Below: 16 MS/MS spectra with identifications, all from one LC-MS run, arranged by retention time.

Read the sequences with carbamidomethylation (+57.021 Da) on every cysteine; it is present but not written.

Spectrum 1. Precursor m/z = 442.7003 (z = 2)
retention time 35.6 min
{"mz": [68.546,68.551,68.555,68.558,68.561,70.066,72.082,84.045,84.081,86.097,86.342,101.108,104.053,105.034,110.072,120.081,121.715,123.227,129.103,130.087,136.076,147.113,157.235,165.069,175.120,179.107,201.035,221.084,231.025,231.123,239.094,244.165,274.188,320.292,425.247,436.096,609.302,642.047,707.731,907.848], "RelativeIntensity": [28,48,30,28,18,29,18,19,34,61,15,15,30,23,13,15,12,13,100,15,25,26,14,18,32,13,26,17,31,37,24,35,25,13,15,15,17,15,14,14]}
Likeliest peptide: M(ox)QGYDVR
ID confidence: fairly high
Other possibilities: none
Modifications: oxidation on M1; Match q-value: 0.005
Peak labels:
72.082 imm. V
84.045 imm. Q-NH3
104.053 imm. M
136.076 imm. Y
175.120 y1
274.188 y2
609.302 y5

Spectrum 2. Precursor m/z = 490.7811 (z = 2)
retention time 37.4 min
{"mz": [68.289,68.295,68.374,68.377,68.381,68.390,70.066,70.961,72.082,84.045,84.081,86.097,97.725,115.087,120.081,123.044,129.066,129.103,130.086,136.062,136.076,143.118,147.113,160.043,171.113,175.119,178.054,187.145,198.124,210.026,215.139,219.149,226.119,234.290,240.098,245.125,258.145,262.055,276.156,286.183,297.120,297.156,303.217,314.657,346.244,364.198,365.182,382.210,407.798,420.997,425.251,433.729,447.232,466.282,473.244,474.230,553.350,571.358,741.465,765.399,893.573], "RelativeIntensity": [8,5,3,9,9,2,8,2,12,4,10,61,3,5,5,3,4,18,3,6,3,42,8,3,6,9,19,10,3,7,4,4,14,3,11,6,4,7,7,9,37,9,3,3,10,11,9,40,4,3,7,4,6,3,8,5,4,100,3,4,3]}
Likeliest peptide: (pyro)-QQGIPQAKK
ID confidence: fairly high
Other possibilities: none
Modifications: cyclisation to pyroglutamate on the N-terminus; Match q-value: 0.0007
Peak labels:
70.066 imm. P
84.045 a1
84.081 imm. K-NH3
86.097 imm. L/I
129.103 y1-H2O
130.086 y1-NH3
147.113 y1
240.098 b2
286.183 y5++
297.120 b3
297.156 int. PQA
346.244 y3
425.251 int. PQAK
571.358 y5
741.465 y7

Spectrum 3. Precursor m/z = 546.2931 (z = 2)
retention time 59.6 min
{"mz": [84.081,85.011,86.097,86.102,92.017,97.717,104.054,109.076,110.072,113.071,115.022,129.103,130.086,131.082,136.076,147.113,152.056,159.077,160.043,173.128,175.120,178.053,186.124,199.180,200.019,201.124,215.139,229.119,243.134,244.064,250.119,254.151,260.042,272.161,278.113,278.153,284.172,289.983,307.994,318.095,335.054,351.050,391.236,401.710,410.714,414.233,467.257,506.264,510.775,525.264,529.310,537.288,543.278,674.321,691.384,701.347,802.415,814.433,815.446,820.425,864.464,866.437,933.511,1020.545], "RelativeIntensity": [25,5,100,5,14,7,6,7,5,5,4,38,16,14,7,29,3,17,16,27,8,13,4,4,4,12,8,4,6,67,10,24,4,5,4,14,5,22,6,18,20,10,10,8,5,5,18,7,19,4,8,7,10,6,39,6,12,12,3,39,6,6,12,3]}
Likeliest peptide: ASIEGKDIMK
ID confidence: high
Other possibilities: none
Modifications: none; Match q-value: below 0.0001
Peak labels:
84.081 imm. K-NH3
86.097 imm. L/I
104.054 imm. M
129.103 y1-H2O
130.086 y1-NH3
131.082 a2
147.113 y1
159.077 b2
173.128 int. SI-CO
186.124 int. GK
201.124 int. SI
215.139 int. IE-CO
229.119 int. DI
243.134 int. IE
254.151 b3-H2O
272.161 b3
278.153 y2
391.236 y3
401.710 y7-H2O++
410.714 y7++
414.233 int. GKDI
467.257 y8++
506.264 y4
510.775 y9++
537.288 p-H2O++
691.384 y6
701.347 b7
802.415 y7-H2O
814.433 b8
820.425 y7
933.511 y8
1020.545 y9

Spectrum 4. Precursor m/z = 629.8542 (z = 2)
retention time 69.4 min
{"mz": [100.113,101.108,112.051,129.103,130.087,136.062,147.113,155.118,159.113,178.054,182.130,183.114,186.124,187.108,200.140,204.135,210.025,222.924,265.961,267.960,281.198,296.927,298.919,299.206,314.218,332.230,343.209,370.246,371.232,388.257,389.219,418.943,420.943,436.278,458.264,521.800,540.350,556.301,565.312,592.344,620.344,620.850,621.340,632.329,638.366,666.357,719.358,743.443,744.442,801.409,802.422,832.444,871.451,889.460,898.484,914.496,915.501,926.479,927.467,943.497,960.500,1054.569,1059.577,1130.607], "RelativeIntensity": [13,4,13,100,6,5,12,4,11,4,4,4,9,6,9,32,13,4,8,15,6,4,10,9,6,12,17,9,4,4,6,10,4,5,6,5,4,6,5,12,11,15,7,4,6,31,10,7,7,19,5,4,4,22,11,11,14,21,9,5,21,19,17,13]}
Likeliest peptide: KAVAGLSEDQLK
ID confidence: high
Other possibilities: none
Modifications: none; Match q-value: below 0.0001
Peak labels:
101.108 a1
129.103 y1-H2O
130.087 y1-NH3
147.113 y1
182.130 b2-H2O
183.114 b2-NH3
200.140 b2
281.198 b3-H2O
299.206 b3
370.246 b4
371.232 y3-NH3
388.257 y3
540.350 b6
620.850 p-H2O++
621.340 p-NH3++
632.329 y5
719.358 y6
832.444 y7
871.451 b9
889.460 y8
960.500 y9
1059.577 y10
1130.607 y11
Likely also present: SVRPPEPYKGK (2+), giving b2 187.108, y2 204.135, y3 332.230, b3 343.209, y5 592.344, b6 666.357, y8 915.501, b8 926.479, b9 1054.569

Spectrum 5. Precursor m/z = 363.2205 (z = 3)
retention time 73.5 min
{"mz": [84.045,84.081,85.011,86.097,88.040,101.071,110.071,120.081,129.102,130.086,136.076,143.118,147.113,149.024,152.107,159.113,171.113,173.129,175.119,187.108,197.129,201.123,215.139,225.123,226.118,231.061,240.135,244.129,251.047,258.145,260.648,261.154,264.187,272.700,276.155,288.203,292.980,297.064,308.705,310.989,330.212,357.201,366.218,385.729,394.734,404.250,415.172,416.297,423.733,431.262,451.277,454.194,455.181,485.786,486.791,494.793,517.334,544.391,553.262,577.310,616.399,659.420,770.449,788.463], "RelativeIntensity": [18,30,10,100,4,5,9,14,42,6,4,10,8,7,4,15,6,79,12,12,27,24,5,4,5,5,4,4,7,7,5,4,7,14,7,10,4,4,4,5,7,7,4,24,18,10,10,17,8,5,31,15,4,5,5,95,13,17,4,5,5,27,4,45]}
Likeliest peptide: VSIEDKKLR
ID confidence: high
Other possibilities: none
Modifications: none; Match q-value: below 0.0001
Peak labels:
84.045 imm. E-H2O
84.081 imm. K-NH3
86.097 imm. L/I
88.040 imm. D
159.113 a2
173.129 int. SI-CO
175.119 y1
187.108 b2
201.123 int. SI
244.129 int. DK
264.187 y4-NH3++
272.700 y4++
288.203 y2
330.212 y5++
385.729 y6-H2O++
394.734 y6++
416.297 y3
451.277 y7++
485.786 y8-H2O++
494.793 y8++
544.391 y4
659.420 y5
770.449 y6-H2O
788.463 y6

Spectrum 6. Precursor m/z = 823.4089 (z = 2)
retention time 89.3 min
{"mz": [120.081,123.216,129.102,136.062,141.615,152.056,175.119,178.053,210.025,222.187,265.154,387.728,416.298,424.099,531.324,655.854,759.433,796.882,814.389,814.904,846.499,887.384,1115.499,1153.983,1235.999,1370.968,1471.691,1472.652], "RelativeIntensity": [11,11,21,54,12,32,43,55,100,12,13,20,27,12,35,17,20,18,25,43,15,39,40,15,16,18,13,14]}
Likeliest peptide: SNERGEVDIDDLKR
ID confidence: fairly high
Other possibilities: none
Modifications: none; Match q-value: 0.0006
Peak labels:
175.119 y1
416.298 y3
531.324 y4
759.433 y6
814.904 p-NH3++
887.384 b8
1115.499 b10
1471.691 b13

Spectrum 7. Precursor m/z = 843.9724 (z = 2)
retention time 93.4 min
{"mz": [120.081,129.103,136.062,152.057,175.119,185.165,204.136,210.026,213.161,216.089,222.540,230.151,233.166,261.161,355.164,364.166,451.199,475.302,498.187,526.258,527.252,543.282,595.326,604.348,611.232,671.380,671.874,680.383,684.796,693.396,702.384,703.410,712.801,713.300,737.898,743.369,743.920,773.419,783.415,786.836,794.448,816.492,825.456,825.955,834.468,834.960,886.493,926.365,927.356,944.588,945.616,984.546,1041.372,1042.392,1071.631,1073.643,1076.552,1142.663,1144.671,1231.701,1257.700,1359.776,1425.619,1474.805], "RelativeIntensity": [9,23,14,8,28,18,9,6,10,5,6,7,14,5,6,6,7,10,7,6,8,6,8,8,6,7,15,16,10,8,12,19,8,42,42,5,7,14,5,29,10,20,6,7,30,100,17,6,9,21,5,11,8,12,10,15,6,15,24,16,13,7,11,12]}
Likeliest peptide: VIDQSAEKIVETAKR
ID confidence: high
Other possibilities: none
Modifications: none; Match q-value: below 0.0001
Peak labels:
175.119 y1
185.165 a2
213.161 b2
475.302 y4
526.258 b5-NH3
543.282 b5
604.348 y5
671.380 y12-H2O++
671.874 y12-NH3++
680.383 y12++
703.410 y6
737.898 y13++
743.369 b7
794.448 y14++
816.492 y7
834.960 p-H2O++
944.588 y8
984.546 b9
1073.643 y9
1144.671 y10
1231.701 y11
1359.776 y12
1474.805 y13

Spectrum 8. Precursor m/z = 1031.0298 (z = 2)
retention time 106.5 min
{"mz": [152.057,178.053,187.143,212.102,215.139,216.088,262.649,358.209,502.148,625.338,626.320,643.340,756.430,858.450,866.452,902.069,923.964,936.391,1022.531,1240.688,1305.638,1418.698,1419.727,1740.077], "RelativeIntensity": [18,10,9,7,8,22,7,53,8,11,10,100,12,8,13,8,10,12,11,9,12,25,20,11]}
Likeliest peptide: TLDQDTFDKQLLPSTPNK
ID confidence: fairly high
Other possibilities: none
Modifications: none; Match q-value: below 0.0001
Peak labels:
187.143 a2
212.102 int. PN
215.139 b2
358.209 y3
625.338 y6-H2O
626.320 y6-NH3
643.340 y6
756.430 y7
866.452 y15++
923.964 y16++
936.391 b8
1022.531 p-NH3++
1240.688 y11
1305.638 b11
1418.698 b12

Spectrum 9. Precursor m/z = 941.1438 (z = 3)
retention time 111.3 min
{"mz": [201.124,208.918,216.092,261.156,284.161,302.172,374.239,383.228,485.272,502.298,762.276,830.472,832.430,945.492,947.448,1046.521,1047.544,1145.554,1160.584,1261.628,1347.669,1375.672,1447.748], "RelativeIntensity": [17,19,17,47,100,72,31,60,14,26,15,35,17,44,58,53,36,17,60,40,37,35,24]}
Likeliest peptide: SLTVPIKNSYEDVNTNTDGSALQINK
ID confidence: fairly high
Other possibilities: none
Modifications: none; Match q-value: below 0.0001
Peak labels:
201.124 b2
261.156 y2
284.161 b3-H2O
302.172 b3
374.239 y3
383.228 b4-H2O
485.272 y4-NH3
502.298 y4
830.472 y8
945.492 y9
1160.584 y11
1261.628 y12
1347.669 b12
1375.672 y13

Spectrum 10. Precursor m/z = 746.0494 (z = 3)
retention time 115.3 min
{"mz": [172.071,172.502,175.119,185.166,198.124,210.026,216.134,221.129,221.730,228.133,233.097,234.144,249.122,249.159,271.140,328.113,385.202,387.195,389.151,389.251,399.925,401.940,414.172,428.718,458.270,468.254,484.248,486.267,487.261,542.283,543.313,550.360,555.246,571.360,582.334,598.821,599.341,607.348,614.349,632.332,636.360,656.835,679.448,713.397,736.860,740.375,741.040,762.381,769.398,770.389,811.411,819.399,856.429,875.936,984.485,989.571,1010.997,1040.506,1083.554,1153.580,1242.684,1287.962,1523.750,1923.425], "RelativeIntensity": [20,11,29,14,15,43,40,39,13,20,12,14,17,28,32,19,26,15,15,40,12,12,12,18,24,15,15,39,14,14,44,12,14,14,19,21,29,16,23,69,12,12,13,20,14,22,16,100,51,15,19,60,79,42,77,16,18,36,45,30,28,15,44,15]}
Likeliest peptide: SKGNVINPDDIVQSHGADTLR
ID confidence: high
Other possibilities: none
Modifications: none; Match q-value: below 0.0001
Peak labels:
172.071 int. GN
175.119 y1
198.124 b2-H2O
216.134 b2
228.133 int. IN
271.140 int. GNV
328.113 int. PDD
385.202 y7++
387.195 b4
389.251 y3
428.718 y8++
458.270 a5
468.254 b5-H2O
486.267 b5
542.283 y10++
582.334 b6-NH3
598.821 y11++
632.332 y6
713.397 b7
740.375 p-NH3+++
762.381 y14++
769.398 y7
819.399 y15++
856.429 y8
875.936 y16++
984.485 y9
1010.997 y19++
1040.506 b10
1083.554 y10
1153.580 b11
1523.750 y14

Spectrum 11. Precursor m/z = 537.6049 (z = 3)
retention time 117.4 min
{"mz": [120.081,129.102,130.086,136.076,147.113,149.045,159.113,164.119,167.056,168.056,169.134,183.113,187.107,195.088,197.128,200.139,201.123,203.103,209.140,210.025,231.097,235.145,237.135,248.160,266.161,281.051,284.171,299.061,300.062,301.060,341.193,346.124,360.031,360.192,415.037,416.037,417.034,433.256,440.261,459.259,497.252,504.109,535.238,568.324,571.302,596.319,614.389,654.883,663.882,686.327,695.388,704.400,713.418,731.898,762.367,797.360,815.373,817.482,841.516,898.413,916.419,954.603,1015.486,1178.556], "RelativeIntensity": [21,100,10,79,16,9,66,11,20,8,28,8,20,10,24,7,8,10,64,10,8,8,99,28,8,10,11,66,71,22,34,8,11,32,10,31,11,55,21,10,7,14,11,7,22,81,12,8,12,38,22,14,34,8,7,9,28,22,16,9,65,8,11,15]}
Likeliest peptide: HVPVYVTEDMVGHK
ID confidence: high
Other possibilities: none
Modifications: none; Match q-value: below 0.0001
Peak labels:
129.102 y1-H2O
130.086 y1-NH3
136.076 imm. Y
147.113 y1
169.134 int. VP-CO
183.113 int. VT-H2O
195.088 int. GH
197.128 int. VP
201.123 int. VT
203.103 int. TE-CO
209.140 a2
231.097 int. TE
237.135 b2
266.161 y2-H2O
284.171 y2
341.193 y3
346.124 int. TED
360.192 int. PVY
433.256 b4
440.261 y4
459.259 int. VPVY
568.324 a5
571.302 y5
596.319 b5
686.327 y6
695.388 b6
797.360 y7-H2O
815.373 y7
898.413 y8-H2O
916.419 y8
1015.486 y9
1178.556 y10

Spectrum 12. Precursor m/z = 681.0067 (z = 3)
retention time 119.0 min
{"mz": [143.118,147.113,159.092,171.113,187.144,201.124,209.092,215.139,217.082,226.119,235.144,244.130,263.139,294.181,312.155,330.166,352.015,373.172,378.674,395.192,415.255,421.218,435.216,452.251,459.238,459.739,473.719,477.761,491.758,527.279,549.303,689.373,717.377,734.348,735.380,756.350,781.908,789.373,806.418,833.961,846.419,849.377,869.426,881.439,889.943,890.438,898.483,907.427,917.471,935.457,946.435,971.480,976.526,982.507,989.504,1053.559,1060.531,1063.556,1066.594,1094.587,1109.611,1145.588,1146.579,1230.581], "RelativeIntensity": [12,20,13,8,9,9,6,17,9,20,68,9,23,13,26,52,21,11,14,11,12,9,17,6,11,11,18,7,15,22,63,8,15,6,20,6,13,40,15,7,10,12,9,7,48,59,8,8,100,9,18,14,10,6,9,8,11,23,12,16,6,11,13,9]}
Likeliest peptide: VYSEEGANKSGLAWPSAFK
ID confidence: high
Other possibilities: none
Modifications: none; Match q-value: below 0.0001
Peak labels:
147.113 y1
159.092 imm. W
235.144 a2
263.139 b2
294.181 y2
452.251 y4
549.303 y5
717.377 y14++
735.380 y6
781.908 y15++
806.418 y7
846.419 y16++
889.943 y17++
890.438 y17++ iso1
971.480 y18++
976.526 y9
1063.556 y10
Likely also present: ITDIPMAQLAMR (2+), giving b2 215.139, b3 330.166, y6 689.373, y8 917.471, y10 1145.588

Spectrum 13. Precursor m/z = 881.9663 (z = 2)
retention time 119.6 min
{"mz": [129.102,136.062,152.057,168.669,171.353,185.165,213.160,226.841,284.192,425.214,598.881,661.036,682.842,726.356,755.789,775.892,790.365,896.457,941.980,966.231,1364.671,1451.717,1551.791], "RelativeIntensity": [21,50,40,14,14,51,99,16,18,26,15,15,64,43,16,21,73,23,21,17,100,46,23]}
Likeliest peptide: VIVSPEEIDDLKSYR
ID confidence: fairly high
Other possibilities: none
Modifications: none; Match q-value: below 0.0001
Peak labels:
185.165 a2
213.160 b2
425.214 y3
682.842 y11++
726.356 y12++
775.892 y13++
896.457 y7
1364.671 y11
1451.717 y12

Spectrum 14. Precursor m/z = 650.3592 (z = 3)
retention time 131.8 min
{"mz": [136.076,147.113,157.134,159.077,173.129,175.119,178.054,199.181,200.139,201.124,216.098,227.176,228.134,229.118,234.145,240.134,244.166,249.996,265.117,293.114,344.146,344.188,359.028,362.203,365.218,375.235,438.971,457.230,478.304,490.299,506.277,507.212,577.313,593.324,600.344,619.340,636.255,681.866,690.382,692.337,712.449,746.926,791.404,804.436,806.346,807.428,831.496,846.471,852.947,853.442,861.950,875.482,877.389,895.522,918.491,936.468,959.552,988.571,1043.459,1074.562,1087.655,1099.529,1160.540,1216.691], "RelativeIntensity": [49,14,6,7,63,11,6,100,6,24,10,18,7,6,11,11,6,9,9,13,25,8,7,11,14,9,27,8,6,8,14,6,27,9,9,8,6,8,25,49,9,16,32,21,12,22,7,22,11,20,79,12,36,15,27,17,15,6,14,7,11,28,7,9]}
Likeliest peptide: LIDDLYEKLNIEKQSK
ID confidence: high
Other possibilities: none
Modifications: none; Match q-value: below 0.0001
Peak labels:
136.076 imm. Y
147.113 y1
199.181 a2
200.139 int. LN-CO
201.124 int. ID-CO
216.098 int. QS
227.176 b2
228.134 int. LN
229.118 int. ID
234.145 y2
265.117 int. YE-CO
293.114 int. YE
344.146 int. IDD
362.203 y3
457.230 b4
490.299 y4
507.212 int. DDLY
619.340 y5
681.866 y11-NH3++
690.382 y11++
746.926 y12++
804.436 y13++
846.471 y7
852.947 y14-H2O++
853.442 y14-NH3++
861.950 y14++
918.491 y15++
959.552 y8
1087.655 y9
1216.691 y10

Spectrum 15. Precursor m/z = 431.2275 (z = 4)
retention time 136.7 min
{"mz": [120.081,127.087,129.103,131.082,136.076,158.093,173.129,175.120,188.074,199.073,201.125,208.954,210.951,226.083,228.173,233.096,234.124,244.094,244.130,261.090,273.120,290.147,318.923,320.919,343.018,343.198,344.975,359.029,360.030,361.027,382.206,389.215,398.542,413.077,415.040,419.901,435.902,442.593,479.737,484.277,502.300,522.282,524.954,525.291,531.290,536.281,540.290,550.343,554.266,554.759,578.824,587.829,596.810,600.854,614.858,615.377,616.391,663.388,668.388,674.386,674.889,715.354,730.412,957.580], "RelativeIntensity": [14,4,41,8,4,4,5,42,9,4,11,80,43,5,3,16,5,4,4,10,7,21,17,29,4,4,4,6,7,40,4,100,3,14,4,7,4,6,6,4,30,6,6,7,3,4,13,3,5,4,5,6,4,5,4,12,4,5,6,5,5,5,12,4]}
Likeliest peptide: MENFDKVKDIIVDR
ID confidence: high
Other possibilities: none
Modifications: none; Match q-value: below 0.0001
Peak labels:
120.081 imm. F
158.093 y1-NH3
175.120 y1
233.096 a2
261.090 b2
273.120 y2-NH3
290.147 y2
343.198 int. DKV
389.215 y3
502.300 y4
554.266 b9++
600.854 y10++
674.386 y11++
674.889 y11++ iso1
730.412 y6
957.580 y8

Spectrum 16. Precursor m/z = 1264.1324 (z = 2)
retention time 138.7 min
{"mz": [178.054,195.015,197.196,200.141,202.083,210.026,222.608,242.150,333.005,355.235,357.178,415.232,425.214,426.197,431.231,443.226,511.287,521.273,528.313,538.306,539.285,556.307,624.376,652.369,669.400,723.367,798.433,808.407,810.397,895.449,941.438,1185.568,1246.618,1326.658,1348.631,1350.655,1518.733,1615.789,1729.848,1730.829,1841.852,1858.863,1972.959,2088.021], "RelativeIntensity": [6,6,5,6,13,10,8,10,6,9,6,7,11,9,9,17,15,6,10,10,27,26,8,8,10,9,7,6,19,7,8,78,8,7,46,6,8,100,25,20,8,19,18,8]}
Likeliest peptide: SNIGALIENPGIYPFMSGYENLK
ID confidence: high
Other possibilities: none
Modifications: none; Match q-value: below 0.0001
Peak labels:
202.083 b2
242.150 int. IGA
355.235 int. IGAL
357.178 int. IEN
415.232 a5
425.214 b5-H2O
426.197 b5-NH3
431.231 int. PGIY
443.226 b5
521.273 int. IYPF
528.313 a6
538.306 b6-H2O
539.285 b6-NH3
556.307 b6
652.369 b7-NH3
669.400 b7
723.367 y6
798.433 b8
808.407 y14++
810.397 y7
895.449 b9-NH3
941.438 y8
1185.568 y10
1348.631 y11
1518.733 y13
1615.789 y14
1729.848 y15
1841.852 y16-NH3
1858.863 y16

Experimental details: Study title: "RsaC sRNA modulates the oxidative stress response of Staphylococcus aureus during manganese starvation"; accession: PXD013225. Species of origin: Staphylococcus aureus. The sample: material: cytoplasmic proteins; method: label-free nanoLC-MS/MS. Cleavage enzyme: trypsin.